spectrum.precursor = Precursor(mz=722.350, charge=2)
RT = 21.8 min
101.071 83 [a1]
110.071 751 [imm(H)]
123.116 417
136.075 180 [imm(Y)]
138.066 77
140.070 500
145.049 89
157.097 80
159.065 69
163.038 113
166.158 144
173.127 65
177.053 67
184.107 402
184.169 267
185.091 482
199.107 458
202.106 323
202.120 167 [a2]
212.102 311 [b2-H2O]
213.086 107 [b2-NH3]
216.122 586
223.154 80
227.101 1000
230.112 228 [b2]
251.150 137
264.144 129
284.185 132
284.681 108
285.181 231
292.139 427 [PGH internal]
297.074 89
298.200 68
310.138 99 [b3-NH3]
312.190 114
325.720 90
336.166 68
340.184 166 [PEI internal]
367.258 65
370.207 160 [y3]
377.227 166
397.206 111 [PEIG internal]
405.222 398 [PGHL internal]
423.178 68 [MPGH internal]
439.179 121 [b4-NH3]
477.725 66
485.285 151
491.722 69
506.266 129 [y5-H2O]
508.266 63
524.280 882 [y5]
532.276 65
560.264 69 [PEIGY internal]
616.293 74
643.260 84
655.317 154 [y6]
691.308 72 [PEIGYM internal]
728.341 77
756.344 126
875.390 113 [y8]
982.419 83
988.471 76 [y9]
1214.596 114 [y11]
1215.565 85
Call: QTPEIGYMPGHLT
Confidence: 80%
Alternative assignments: anything else (confidence 20%)

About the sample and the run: Proteins were digested with trypsin. Fragmented by HCD.